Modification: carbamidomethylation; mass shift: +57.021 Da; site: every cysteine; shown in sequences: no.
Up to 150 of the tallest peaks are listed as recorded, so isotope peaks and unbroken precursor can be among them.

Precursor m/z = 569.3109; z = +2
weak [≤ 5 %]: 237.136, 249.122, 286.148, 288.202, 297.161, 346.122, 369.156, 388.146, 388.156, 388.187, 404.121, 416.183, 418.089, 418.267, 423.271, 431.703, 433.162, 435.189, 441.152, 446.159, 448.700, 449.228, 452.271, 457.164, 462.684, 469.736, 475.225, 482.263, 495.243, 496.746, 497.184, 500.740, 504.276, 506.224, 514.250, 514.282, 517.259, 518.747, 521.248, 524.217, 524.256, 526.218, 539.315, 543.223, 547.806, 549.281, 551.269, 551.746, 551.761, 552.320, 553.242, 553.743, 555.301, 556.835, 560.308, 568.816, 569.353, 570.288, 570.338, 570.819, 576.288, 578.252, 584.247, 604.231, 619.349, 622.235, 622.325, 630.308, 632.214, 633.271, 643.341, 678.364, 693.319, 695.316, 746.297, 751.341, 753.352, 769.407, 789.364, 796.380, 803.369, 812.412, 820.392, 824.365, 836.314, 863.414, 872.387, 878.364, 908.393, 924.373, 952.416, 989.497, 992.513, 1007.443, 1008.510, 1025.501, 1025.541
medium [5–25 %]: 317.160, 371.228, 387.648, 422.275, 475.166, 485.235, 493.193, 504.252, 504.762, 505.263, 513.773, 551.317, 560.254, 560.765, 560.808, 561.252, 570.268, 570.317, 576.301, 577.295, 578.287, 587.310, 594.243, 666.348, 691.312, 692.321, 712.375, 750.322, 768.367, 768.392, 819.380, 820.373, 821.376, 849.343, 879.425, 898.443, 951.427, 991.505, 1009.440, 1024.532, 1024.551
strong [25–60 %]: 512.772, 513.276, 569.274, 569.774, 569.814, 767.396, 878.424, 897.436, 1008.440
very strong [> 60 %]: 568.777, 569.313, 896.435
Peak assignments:
ion	m/z
y_3 +FKK	422.275
y_4 +E	551.317
y_5 +D	666.348
y_6 +T	767.396
y_7 +E	896.435
y_8 +K	1024.532
y_8++	512.772
b_3 +IKE	371.228
b_5 +TD	587.310
b_7 +EF	863.414
b_8 +K	991.505
y_7-H2O	878.424
y_8-NH3++	504.252
p-H2O++	560.308
p-NH3++	560.808
p++	569.313
internal ETD	346.122
internal ETDE	475.166
internal TDEF	493.193
y_8++ M+1	513.276
y_8++ M+2	513.773
y_4 M+1	552.320
p++ M+1	569.814
p++ M+2	570.317
p++ M+3	570.819
y_6 M+1	768.392
y_7-H2O M+1	879.425
y_7 M+1	897.436
y_7 M+2	898.443
b_8 M+1	992.513
y_8 M+1	1025.541
Candidate: IKETDEFKK, 99%
PTMs: none; Elemental formula: C51H84N12O17; Calculated mass: 1136.6077 Da; Precursor mass error: -0.4 ppm; Cleavages seen: 8 of 8; Stretches of unproven order: none

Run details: organism=Adineta vaga. The sample: material: whole animal soluble protein extract. Proteins were cut into peptides with trypsin. Spectra from timsTOF Pro.